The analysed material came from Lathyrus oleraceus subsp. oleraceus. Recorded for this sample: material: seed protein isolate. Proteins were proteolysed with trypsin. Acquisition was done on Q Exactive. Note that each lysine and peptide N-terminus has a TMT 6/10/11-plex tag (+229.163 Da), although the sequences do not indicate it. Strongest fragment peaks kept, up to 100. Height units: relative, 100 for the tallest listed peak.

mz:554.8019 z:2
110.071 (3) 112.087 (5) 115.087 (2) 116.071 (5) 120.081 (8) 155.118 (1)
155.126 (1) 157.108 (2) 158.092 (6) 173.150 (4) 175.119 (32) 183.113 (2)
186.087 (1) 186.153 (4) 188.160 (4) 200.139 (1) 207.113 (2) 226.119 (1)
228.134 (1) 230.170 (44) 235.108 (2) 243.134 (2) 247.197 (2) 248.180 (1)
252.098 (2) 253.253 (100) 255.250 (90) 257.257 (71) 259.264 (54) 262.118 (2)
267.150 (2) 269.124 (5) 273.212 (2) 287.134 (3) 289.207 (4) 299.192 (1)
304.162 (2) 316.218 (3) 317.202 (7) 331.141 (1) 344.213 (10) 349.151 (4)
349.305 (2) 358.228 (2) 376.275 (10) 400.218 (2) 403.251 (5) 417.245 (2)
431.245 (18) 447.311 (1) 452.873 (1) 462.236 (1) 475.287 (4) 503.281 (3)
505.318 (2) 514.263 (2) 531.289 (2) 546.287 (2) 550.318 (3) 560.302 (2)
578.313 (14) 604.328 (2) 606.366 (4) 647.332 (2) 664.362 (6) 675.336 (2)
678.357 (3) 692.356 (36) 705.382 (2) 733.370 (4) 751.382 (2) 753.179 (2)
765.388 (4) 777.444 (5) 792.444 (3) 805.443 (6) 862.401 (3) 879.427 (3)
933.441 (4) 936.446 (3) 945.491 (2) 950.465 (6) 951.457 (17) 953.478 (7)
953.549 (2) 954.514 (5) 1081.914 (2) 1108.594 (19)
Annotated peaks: {"immonium R-NH3": 112.087, "immonium F": 120.081, "y1-H2O": 157.108, "y1-NH3": 158.092, "y1": 175.119, "intact tag": 230.170, "y2-NH3": 287.134, "y2": 304.162, "a1": 316.218, "SFN-H2O internal": 331.141, "b1": 344.213, "SFN internal": 349.151, "y3-NH3": 400.218, "a2": 403.251, "y3": 417.245, "b2": 431.245, "SFNL internal": 462.236, "y4-NH3": 514.263, "y4": 531.289, "p-NH3++": 546.287, "a3": 550.318, "b3-H2O": 560.302, "b3": 578.313, "a4": 664.362, "b4-NH3": 675.336, "y5": 678.357, "b4": 692.356, "y6": 765.388, "a5": 777.444, "b5": 805.443, "p": 1108.594}
Peptide candidates: {"NSFNLER": "50%", "NSFNIER": "50%"}
Leucine and isoleucine cannot be told apart here.
Precursor neutral mass: 1107.589 Da